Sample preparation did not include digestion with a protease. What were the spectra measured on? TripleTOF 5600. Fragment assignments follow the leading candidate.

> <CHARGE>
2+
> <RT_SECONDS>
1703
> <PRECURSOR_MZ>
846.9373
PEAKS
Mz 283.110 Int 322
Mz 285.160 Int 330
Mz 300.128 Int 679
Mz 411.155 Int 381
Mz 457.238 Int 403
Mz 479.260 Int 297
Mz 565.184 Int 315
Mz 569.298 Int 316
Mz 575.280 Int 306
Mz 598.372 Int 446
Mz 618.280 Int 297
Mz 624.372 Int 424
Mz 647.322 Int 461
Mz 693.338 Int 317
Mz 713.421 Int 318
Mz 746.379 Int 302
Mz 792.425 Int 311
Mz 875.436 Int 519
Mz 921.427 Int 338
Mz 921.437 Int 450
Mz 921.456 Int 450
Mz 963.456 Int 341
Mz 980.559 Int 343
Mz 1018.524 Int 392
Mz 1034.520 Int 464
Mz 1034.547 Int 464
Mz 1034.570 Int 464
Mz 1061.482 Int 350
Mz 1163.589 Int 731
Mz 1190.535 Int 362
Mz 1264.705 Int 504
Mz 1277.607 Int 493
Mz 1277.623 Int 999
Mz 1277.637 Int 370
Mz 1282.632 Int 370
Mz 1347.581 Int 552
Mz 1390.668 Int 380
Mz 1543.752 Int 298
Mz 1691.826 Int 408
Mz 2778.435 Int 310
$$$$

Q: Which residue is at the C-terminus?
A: That is leucine or isoleucine (L/I).

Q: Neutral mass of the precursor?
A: (m/z − 1.00728) × 2 = 1691.860 Da.

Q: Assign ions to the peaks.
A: 283.110 = b3 | 411.155 = b4 | 693.338 = b7 | 792.425 = b8 | 921.437 = b9 | 1034.520 = b10 | 1163.589 = b11 | 1277.607 = b12 | 1390.668 = b13 | 285.160 = y3-H2O | 1264.705 = y12-H2O | 618.280 = b6-H2O | 1543.752 = b15-H2O | 300.128 = int GNQ | 624.372 = int PKGVEI

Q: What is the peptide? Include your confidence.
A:
#1 [Gln->pyro-Glu]-QGNQPKGVEIENLGNL (99%)